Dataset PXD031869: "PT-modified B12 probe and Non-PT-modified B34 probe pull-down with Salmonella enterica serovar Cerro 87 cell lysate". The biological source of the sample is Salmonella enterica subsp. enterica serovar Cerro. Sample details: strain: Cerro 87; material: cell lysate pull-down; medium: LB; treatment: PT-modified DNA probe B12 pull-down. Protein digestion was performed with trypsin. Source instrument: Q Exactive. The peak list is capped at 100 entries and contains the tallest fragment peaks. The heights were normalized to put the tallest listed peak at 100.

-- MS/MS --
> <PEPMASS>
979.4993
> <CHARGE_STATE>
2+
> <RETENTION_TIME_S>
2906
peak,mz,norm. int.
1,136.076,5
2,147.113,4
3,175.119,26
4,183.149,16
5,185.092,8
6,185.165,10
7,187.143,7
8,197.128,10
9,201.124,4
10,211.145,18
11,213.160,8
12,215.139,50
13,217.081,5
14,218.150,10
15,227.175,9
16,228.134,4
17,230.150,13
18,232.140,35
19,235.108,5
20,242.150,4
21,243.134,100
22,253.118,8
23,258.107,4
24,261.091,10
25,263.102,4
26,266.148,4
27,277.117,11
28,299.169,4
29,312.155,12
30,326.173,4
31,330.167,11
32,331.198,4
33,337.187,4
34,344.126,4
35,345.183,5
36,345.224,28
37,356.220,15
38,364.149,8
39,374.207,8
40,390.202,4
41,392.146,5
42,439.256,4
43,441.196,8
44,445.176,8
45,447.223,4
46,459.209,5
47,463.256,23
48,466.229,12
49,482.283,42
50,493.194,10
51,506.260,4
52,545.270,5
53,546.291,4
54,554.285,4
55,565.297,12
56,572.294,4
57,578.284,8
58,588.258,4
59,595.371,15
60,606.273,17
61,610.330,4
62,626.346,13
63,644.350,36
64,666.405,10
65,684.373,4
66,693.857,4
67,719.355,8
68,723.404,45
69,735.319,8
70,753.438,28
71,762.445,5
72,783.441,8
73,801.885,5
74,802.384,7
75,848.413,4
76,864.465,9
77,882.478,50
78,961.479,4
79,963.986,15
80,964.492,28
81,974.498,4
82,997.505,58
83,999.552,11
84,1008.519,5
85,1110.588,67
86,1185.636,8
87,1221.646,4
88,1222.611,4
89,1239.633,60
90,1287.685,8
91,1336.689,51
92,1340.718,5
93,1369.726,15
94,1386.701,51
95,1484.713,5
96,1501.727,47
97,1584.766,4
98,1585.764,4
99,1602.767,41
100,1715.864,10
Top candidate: LEITDFELDESALHIGR
Confidence: 0.99
Modified residues: none | Elemental formula: C86H136N22O30 | Calculated mass: 1956.9793 Da | Explained intensity: 61% | Bonds covered: 15 of 16 | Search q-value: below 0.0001 | From protein: XRE family transcriptional regulator (A6E75_18265, A0A2T9QB15) | Organism: Salmonella enterica
Annotated peaks: [(175.119, "y1"), (215.139, "a2"), (217.081, "int(TD)"), (232.140, "y2"), (235.108, "int(DF-CO)"), (243.134, "b2"), (263.102, "int(DF)"), (277.117, "int(FE)"), (312.155, "int(ITD-H2O)"), (330.167, "int(ITD)"), (345.224, "y3"), (356.220, "b3"), (364.149, "int(TDF)"), (390.202, "int(FEL)"), (392.146, "int(DFE)"), (439.256, "b4-H2O"), (459.209, "int(EITD)"), (482.283, "y4"), (493.194, "int(TDFE)"), (554.285, "b5-H2O"), (572.294, "b5"), (595.371, "y5"), (666.405, "y6"), (693.857, "y12++"), (719.355, "b6"), (753.438, "y7"), (801.885, "y14++"), (802.384, "y14++ M+1"), (848.413, "b7"), (864.465, "y8-H2O"), (882.478, "y8"), (961.479, "b8"), (997.505, "y9"), (1110.588, "y10"), (1222.611, "y11-NH3"), (1239.633, "y11"), (1386.701, "y12"), (1484.713, "y13-NH3"), (1501.727, "y13"), (1584.766, "y14-H2O"), (1585.764, "y14-NH3"), (1602.767, "y14"), (1715.864, "y15")]